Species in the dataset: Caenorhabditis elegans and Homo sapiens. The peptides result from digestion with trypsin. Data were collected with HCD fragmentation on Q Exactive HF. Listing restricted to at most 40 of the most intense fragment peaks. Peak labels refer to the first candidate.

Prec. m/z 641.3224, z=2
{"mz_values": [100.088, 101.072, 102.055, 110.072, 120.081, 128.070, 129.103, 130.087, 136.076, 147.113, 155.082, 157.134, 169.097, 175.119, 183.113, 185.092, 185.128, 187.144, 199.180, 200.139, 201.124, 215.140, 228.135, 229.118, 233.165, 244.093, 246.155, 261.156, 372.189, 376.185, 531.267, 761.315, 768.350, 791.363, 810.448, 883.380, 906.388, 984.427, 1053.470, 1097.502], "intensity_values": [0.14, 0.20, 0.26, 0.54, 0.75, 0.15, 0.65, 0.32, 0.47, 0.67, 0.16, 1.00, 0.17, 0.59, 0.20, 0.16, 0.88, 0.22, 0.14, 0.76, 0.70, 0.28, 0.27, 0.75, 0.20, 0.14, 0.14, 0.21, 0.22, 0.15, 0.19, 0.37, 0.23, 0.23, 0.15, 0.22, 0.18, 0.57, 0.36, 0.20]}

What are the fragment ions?
157.134,a2
185.128,b2
147.113,y1
129.103,y1-18
984.427,y8
136.076,Imm-Y
130.087,y1-17
102.055,Imm-E
768.350,y6
883.380,y7
372.189,y3-17
261.156,y2
101.072,Imm-Q
1097.502,y9

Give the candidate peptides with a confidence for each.
ALITDSYEQNK
How sure: 0.99
Lower-ranked matches: none close

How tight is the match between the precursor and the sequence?
Referenced to the computed m/z of 641.3197, the error is +4.2 ppm.